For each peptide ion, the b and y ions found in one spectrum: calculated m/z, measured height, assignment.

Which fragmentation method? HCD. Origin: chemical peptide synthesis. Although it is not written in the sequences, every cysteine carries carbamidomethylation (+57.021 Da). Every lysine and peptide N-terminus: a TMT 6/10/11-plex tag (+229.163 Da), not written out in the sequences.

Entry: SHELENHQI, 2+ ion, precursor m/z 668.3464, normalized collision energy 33
260.160 9 y2
397.219 20 y3
470.240 18 b6++
511.262 9 y4
538.770 67 b7++
583.304 16 b3
602.799 100 b8++
696.388 19 b4
825.430 28 b5
939.473 73 b6
1076.532 28 b7

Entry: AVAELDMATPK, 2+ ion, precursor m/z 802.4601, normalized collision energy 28
301.207 28 b1
376.276 8 y1
400.276 28 b2
471.313 20 b3
473.328 100 y2
574.376 24 y3
600.355 32 b4
645.413 16 y4
713.440 16 b5
776.454 32 y5
828.466 48 b6
891.481 12 y6
959.507 12 b7
1004.565 8 y7
1030.544 20 b8
1131.592 20 b9
1133.607 8 y8
1204.645 8 y9

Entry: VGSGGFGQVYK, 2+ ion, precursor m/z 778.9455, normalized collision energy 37
329.239 69 b1
376.276 100 y1
386.260 30 b2
473.292 24 b3
530.314 21 b4
539.339 90 y2
587.335 29 b5
638.407 41 y3
734.403 29 b6
766.466 13 y4
791.425 25 b7
823.488 37 y5
919.484 80 b8
970.556 11 y6
1018.552 55 b9
1027.577 14 y7
1084.599 23 y8
1171.631 18 y9
1181.615 26 b10
1228.652 74 y10

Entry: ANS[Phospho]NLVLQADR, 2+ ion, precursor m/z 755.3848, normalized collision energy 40
175.119 100 y1
290.146 6 y2
301.207 31 b1
361.183 11 y3
415.250 19 b2
489.242 8 y4
602.326 12 y5
696.292 3 b4
701.394 15 y6
809.376 6 b5
814.478 7 y7
908.444 5 b6
928.521 11 y8
1220.624 3 b9